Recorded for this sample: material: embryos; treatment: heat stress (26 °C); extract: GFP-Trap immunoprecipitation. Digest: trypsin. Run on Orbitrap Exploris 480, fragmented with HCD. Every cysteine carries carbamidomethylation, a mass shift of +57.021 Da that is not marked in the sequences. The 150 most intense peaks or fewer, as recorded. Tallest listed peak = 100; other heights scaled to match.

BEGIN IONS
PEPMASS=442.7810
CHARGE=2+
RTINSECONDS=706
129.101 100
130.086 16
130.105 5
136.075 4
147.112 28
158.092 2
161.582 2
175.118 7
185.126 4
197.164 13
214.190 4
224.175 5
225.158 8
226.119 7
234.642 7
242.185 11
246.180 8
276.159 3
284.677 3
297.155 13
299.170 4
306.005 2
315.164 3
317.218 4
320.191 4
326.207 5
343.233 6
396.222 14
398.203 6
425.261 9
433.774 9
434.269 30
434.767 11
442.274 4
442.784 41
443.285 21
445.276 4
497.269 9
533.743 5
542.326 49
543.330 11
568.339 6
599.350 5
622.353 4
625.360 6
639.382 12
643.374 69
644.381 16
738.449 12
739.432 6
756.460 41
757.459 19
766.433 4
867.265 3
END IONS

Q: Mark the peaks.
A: 129.10 y1-H2O, 130.09 y1-NH3, 130.11 y1-H2O iso1, 147.11 y1, 214.19 a2, 224.18 b2-H2O, 225.16 b2-NH3, 226.12 internal-PQ, 242.19 b2, 246.18 y2, 276.16 b5-NH3(2+), 284.68 b5(2+), 297.16 internal-PQA, 299.17 internal-QAV, 317.22 y3, 320.19 b6(2+), 326.21 b3-NH3, 343.23 b3, 396.22 internal-PQAV, 398.20 internal-TPQA, 433.77 prec-H2O(2+), 434.27 prec-NH3(2+), 434.77 prec-NH3(2+) iso1, 445.28 y4, 542.33 y5, 543.33 y5 iso1, 568.34 b5, 622.35 b6-NH3, 625.36 y6-H2O, 639.38 b6, 643.37 y6, 644.38 y6 iso1, 738.45 b7, 739.43 y7-NH3, 756.46 y7, 757.46 y7 iso1

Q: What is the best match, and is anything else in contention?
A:
1) KLTPQAVK	99%

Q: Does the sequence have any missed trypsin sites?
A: It contains 1, located after K1.

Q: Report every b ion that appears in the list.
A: b2, b3, b5, b6 and b7.